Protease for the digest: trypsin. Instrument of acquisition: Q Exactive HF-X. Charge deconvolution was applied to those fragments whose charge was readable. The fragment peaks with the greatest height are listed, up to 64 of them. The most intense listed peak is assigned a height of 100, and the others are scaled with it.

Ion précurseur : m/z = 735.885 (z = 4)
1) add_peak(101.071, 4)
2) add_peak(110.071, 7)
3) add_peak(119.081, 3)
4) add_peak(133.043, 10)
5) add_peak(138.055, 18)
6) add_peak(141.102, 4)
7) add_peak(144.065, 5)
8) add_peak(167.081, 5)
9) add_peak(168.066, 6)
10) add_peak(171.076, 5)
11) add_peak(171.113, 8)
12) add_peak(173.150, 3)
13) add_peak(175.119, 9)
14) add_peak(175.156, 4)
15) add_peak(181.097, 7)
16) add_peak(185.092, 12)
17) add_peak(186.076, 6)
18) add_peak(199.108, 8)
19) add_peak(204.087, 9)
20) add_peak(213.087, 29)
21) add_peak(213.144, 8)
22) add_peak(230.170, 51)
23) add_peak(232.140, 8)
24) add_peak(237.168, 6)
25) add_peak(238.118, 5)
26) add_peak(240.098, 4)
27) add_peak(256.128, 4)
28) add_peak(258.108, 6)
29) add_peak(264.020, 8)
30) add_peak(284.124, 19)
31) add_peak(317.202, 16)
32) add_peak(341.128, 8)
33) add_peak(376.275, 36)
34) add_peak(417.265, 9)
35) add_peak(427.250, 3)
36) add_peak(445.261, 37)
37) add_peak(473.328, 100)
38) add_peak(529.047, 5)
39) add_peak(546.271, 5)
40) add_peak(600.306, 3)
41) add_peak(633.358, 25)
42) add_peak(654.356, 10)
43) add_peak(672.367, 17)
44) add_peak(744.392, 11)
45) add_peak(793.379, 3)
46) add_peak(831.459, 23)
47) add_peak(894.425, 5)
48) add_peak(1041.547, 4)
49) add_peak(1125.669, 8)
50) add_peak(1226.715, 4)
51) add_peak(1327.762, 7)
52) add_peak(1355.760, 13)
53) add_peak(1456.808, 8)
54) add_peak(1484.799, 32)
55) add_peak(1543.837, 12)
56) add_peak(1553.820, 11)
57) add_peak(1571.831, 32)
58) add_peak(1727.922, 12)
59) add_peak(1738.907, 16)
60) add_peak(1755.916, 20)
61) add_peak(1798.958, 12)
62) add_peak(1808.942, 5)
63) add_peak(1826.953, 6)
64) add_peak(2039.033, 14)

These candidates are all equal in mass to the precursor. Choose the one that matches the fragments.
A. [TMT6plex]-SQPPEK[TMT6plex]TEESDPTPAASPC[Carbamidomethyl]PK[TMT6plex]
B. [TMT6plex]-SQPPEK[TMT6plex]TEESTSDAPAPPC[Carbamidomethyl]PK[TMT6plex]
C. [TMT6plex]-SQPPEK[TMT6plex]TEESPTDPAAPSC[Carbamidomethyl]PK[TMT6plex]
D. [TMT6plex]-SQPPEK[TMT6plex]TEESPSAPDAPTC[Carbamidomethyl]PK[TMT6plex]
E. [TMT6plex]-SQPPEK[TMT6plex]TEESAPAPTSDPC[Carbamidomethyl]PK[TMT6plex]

Option D. Matched b and y ion counts: 12 for A, 12 for B, 12 for C, 15 for D and 12 for E.

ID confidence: very high, 99%
Peak annotations: 101.071 [Q immonium] | 133.043 [C(cam) immonium] | 167.081 [internal-SP-H2O] | 171.113 [internal-PT-CO] | 181.097 [internal-PT-H2O] | 185.092 [internal-SP] | 199.108 [internal-PT] | 213.087 [internal-PD] | 230.170 [intact tag] | 237.168 [y2^2+] | 238.118 [internal-PSA-H2O] | 256.128 [internal-PSA] | 284.124 [internal-APD] | 317.202 [b1] | 376.275 [y1] | 417.265 [a2] | 427.250 [b2-H2O] | 445.261 [b2] | 473.328 [y2] | 633.358 [y3] | 831.459 [y5] | 1125.669 [b6] | 1226.715 [b7] | 1327.762 [a8] | 1355.760 [b8] | 1456.808 [a9] | 1484.799 [b9] | 1543.837 [a10] | 1553.820 [b10-H2O] | 1571.831 [b10] | 1727.922 [a12] | 1755.916 [b12] | 1798.958 [a13] | 1808.942 [b13-H2O] | 1826.953 [b13] | 2039.033 [b15]